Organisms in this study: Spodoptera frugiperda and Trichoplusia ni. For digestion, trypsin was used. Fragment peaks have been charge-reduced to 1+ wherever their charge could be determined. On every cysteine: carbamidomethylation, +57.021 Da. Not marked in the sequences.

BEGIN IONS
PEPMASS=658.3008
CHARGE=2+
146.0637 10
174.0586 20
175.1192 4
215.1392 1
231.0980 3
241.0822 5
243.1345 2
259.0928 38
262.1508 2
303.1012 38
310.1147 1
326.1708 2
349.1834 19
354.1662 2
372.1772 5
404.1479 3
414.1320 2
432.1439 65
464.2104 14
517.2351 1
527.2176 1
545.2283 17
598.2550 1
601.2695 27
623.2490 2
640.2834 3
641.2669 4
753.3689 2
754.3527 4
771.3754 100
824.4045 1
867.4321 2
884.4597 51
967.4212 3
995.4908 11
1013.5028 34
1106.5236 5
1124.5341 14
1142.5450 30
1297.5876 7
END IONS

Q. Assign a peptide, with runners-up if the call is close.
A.
* [Acetyl]-MEELLGHDSSR	99%

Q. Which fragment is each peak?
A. 146.0637 a1, 174.0586 b1, 175.1192 y1, 215.1392 int(EL-CO), 231.0980 int(EE-CO), 241.0822 int(EE-H2O), 243.1345 int(EL), 259.0928 int(EE), 262.1508 y2, 303.1012 b2, 310.1147 int(GHD), 349.1834 y3, 354.1662 int(EEL-H2O), 372.1772 int(EEL), 404.1479 a3, 414.1320 b3-H2O, 432.1439 b3, 464.2104 y4, 517.2351 a4, 527.2176 b4-H2O, 545.2283 b4, 601.2695 y5, 640.2834 y6-H2O, 641.2669 y6-NH3, 753.3689 y7-H2O, 754.3527 y7-NH3, 771.3754 y7, 867.4321 y8-NH3, 884.4597 y8, 967.4212 b8, 995.4908 y9-H2O, 1013.5028 y9, 1124.5341 y10-H2O, 1142.5450 y10

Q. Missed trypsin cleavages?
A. Zero missed sites.